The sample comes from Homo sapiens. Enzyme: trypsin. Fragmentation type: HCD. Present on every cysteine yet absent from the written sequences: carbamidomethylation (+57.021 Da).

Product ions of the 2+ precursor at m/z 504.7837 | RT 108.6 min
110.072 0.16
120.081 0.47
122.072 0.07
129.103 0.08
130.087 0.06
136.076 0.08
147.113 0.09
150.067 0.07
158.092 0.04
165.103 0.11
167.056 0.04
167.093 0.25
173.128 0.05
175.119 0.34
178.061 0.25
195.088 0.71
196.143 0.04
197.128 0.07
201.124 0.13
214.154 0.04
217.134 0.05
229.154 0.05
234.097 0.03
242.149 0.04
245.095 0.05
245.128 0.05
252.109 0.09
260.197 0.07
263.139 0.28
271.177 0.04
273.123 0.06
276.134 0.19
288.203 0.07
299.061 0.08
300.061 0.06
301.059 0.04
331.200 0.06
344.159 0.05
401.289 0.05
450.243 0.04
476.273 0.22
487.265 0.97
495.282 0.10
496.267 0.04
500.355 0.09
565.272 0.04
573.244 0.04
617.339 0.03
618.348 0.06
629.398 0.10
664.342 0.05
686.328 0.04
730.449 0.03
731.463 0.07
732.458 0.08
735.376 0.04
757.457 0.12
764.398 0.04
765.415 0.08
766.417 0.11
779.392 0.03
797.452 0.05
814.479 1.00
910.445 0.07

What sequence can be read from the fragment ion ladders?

Precursor m/z = 504.7837, charge = 2+, neutral mass = 1007.553 Da.

y ions read from the C-terminal end; the starting point is water plus a proton (19.018):
y1 175.119: +156.101 = R
y2 288.203: +113.084 = L/I
y3 401.289: +113.086 = L/I
y4 500.355: +99.066 = V
y5 629.398: +129.043 = E
y6 757.457: +128.059 = Q
y7 814.479: +57.022 = G
Mass difference, last y ion to MH+: 194.08 = a gap, perhaps G + H

Reading from the N-terminal end, the b series starts at a proton (1.007):
b2 195.088: +194.081 = a gap, perhaps G + H
b3 252.109: +57.021 = G

Reading, N- to C-terminus: <gap 194.081>GQEVLLR (unresolved stretches are given as masses). I and L are not distinguished.

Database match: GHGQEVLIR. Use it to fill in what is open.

Gap 194.081 -> GH (194.080)
Total: 1007.551 Da calculated, 1007.553 Da from the precursor.

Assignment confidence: confident
What each peak is: imm H = 110.072, y1-NH3 = 158.092, a2 = 167.093, y1 = 175.119, b2 = 195.088, b3-H2O = 234.097, b3 = 252.109, y2-NH3 = 271.177, y2 = 288.203, y3 = 401.289, y8 2+ = 476.273, precursor-NH3 2+ = 496.267, y4 = 500.355, y5 = 629.398, y6 = 757.457, y7-NH3 = 797.452, y7 = 814.479